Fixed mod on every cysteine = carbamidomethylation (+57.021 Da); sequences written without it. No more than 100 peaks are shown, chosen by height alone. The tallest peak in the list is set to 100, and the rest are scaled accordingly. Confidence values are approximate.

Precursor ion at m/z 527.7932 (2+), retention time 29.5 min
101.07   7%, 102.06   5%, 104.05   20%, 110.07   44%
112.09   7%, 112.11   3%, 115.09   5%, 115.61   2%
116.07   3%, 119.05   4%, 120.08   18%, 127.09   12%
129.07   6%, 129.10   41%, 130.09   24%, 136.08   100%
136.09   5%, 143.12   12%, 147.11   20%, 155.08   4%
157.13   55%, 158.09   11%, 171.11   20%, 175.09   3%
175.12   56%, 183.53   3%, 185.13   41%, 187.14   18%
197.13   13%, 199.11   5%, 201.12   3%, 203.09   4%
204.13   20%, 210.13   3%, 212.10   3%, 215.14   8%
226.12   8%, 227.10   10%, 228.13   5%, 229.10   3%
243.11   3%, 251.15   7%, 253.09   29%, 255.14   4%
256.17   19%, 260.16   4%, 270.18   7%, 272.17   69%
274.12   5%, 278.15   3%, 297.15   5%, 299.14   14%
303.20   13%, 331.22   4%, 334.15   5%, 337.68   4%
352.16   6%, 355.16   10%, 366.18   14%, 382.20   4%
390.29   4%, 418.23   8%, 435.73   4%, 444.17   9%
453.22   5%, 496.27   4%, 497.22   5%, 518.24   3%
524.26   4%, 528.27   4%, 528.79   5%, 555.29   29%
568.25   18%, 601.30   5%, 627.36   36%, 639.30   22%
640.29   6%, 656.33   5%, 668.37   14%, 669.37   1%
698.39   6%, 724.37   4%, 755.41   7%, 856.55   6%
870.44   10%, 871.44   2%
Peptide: IAAMLHDVGK
Est. probability: 99%
Formula: C46H79N13O13S
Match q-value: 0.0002
Measured neutral mass: 1053.572 Da
Matched peaks: 104.05: imm. M, 110.07: imm. H, 129.10: y1-H2O, 130.09: y1-NH3, 147.11: y1, 157.13: a2, 185.13: b2, 204.13: y2, 256.17: b3, 274.12: int(AAM), 278.15: y5++, 303.20: y3, 352.16: int(HDV), 366.18: int(LHD), 418.23: y4, 435.73: y8++, 497.22: int(MLHD), 555.29: y5, 668.37: y6, 669.37: y6 isotope
Probably mixed in: GGIAGAPGAAVGR [z=2] - 175.12: y1, 228.13: b3, 627.36: y7, 698.39: y8, 755.41: y9

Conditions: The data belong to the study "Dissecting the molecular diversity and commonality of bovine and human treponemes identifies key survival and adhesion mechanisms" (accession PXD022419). Conditions of this sample: material: cell pellet. Proteins were cut into peptides with trypsin. Source instrument: Q Exactive.